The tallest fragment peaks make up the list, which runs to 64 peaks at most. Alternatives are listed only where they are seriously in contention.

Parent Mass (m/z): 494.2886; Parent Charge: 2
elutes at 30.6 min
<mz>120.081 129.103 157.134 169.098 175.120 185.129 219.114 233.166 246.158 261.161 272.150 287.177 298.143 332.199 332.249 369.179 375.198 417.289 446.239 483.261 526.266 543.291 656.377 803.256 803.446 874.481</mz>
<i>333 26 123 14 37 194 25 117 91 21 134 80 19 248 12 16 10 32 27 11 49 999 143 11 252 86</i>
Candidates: {"LAFIPAEAR": 0.99}
Intensity explained: 95%
Bonds covered: 8 of 8
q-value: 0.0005
Protein: YvlB/LiaX N-terminal domain-containing protein (DEACI_0703, A0A8S0WLK9)
Residues: 104-112
Protein's organism: Acididesulfobacillus acetoxydans
Measured neutral mass: 986.563 Da
Cleavage: one end was not made by the enzyme
Order not fixed by the main ion series: none
Explained peaks: 120.08 [immonium F], 157.13 [a2], 169.10 [internal PA], 175.12 [y1], 185.13 [b2], 219.11 [internal AF], 233.17 [internal FI-28], 246.16 [y2], 261.16 [internal FI], 272.15 [y5(2+)], 298.14 [internal PAE], 332.20 [b3], 369.18 [internal PAEA], 375.20 [y3], 446.24 [y4], 526.27 [y5-17], 543.29 [y5], 656.38 [y6], 803.45 [y7], 874.48 [y8]

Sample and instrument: The biological material was derived from Acididesulfobacillus acetoxydans. Recorded for this sample: strain: DSM 29876; material: cells; medium: anoxic basal medium with glycerol and yeast extract; time: mid-exponential phase; treatment: sulfate as electron acceptor (20 mM sulfate). The proteins had been digested by trypsin. The instrument was Orbitrap Exploris 480, and the fragmentation method was HCD.